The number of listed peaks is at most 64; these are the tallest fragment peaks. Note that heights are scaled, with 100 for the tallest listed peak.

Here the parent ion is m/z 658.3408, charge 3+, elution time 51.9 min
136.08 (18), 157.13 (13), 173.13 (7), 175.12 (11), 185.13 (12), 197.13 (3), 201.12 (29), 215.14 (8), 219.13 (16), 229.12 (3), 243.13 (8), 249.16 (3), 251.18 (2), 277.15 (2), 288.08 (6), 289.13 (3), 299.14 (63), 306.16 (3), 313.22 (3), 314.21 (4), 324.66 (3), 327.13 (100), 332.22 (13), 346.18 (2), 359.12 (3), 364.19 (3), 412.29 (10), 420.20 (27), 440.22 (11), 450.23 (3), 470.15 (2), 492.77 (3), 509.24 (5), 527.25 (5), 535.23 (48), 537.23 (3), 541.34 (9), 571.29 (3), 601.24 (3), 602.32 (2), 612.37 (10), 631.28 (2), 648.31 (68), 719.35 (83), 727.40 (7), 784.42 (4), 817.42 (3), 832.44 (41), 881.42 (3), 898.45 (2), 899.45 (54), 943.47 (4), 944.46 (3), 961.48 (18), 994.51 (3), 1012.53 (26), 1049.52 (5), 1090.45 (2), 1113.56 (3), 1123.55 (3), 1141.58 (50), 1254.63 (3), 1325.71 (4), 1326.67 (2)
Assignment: KALVEAN(deam)GDIELAIDNMR
How sure: 0.99
Alternative assignments: none found
Chemical formula: C83H141N23O30S; Theoretical neutral mass: 1971.9935 Da; Precursor error: +3.6 ppm; Cleavages seen: 15 of 17; Protein match: Elongation factor Ts (tsf, Q7N8P6); Protein's organism: Photorhabdus laumondii
Fragment assignments: 157.13 [internal AL-CO], 175.12 [y1], 185.13 [internal AL], 201.12 [internal VE-CO], 215.14 [internal IE-CO], 229.12 [internal VE], 243.13 [internal IE], 288.08 [internal N(deam)GD], 289.13 [y2-NH3], 306.16 [y2], 313.22 [b3], 324.66 [y5^2+], 359.12 [internal AN(deam)GD], 412.29 [b4], 420.20 [y3], 450.23 [b9^2+], 535.23 [y4], 541.34 [b5], 571.29 [b11^2+], 612.37 [b6], 631.28 [y5-NH3], 648.31 [y5], 719.35 [y6], 727.40 [b7], 784.42 [b8], 832.44 [y7], 899.45 [b9], 943.47 [y8-H2O], 944.46 [y8-NH3], 961.48 [y8], 1012.53 [b10], 1141.58 [b11], 1325.71 [b13]

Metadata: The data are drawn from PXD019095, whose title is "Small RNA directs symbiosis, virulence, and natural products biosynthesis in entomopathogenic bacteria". Origin (species): Photorhabdus laumondii. Proteolytic enzyme: trypsin. Spectra from Q Exactive.